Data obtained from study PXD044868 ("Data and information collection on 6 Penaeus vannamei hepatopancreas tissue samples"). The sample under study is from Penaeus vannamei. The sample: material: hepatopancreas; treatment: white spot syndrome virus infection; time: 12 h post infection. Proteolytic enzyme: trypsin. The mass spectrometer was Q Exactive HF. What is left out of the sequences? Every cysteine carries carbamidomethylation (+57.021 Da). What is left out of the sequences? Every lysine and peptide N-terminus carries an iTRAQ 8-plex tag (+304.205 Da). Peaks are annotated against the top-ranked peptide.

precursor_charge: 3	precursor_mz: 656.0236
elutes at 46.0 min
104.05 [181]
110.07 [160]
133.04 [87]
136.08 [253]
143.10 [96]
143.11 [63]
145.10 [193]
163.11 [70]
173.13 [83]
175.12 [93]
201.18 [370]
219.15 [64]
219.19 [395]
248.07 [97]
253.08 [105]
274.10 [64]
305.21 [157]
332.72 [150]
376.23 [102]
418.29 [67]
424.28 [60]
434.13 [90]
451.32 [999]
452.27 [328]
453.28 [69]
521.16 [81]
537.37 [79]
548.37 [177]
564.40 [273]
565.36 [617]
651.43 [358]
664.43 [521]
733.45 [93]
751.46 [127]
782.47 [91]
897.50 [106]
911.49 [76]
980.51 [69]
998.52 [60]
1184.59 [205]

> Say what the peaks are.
{"y1": 451.32, "y2": 564.40, "y3": 651.43, "y4": 782.47, "y5": 897.50, "b2": 565.36, "b3": 664.43, "b4": 751.46, "b5": 911.49, "b6": 998.52, "b8": 1184.59, "b4-18": 733.45, "b6-18": 980.51, "a1": 424.28, "a2": 537.37, "internal SC": 248.07, "internal SAD": 274.10, "internal CSAD": 434.13, "M immonium": 104.05, "C(cam) immonium": 133.04, "intact tag": 305.21}

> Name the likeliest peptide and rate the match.
1. FLVSCSADMSIK (confidence 0.99)

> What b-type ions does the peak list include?
b2, b3, b4, b5, b6 and b8.

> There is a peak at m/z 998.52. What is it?
The ion b6 gives the peak at m/z 998.52; it corresponds to the first 6 residues (FLVSCS), charge 1+.

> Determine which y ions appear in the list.
y1, y2, y3, y4 and y5.

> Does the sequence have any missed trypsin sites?
No site was missed.